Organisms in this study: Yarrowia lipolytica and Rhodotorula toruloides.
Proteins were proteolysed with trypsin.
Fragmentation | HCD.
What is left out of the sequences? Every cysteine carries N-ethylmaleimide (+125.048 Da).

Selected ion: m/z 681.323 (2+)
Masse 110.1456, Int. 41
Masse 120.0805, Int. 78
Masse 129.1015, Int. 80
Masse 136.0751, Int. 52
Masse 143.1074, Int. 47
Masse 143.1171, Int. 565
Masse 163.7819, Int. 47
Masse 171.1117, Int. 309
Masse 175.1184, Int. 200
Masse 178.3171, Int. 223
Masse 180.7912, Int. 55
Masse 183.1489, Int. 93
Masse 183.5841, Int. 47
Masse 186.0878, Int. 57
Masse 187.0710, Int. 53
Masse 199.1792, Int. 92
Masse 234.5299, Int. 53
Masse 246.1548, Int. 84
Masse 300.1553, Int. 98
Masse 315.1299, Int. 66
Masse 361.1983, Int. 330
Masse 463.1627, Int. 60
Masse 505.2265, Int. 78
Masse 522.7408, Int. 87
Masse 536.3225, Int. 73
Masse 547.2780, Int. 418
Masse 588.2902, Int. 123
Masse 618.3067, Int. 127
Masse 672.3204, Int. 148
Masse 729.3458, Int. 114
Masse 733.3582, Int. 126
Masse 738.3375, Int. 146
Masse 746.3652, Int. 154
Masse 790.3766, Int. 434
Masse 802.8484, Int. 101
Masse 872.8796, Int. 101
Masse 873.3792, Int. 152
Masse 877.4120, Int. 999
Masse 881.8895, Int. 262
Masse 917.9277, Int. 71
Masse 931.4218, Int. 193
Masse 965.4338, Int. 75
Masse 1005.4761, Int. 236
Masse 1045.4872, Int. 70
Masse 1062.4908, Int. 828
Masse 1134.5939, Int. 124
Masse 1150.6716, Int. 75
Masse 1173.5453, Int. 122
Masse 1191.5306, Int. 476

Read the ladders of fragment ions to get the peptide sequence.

Precursor m/z = 681.323, charge = 2+, neutral mass = 1360.631 Da.

y series, read from the C-terminus, starting from water plus a proton (19.018):
y1 175.1184: +156.1006 = R
y2 361.1983: +186.0799 = W
y3 547.2780: +186.0797 = W
y4 733.3582: +186.0802 = W
y5 790.3766: +57.0184 = G
y6 877.4120: +87.0354 = S
y7 1005.4761: +128.0641 = Q
y8 1062.4908: +57.0147 = G
y9 1191.5306: +129.0398 = E
From the final y ion to the full peptide (MH+): 170.11 = a gap that fits A + V, or G + L/I (order open)

Reading the b ions from the N-terminus, with a proton (1.007) as the start:
b2 171.1117: +170.1044 = a gap that fits A + V, or G + L/I (order open)
b3 300.1553: +129.0436 = E

What the steps support is [gap 170.1044]EGQSGWWWR; they leave the rest open.

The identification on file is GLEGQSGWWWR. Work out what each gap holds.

170.1044 Da is GL, whose residues add up to 170.106.
Peptide mass: 1360.631 Da (calculated).

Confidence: 0.99
Fragment ions: a2 (143.1171), b2 (171.1117), y1 (175.1184), int. GQ (186.0878), int. EG (187.0710), b3 (300.1553), int. EGQ (315.1299), y2 (361.1983), y8-H2O++ (522.7408), y3 (547.2780), precursor-H2O++ (672.3204), y4 (733.3582), y5 (790.3766), y6 (877.4120), y7 (1005.4761), y8 (1062.4908), y9 (1191.5306)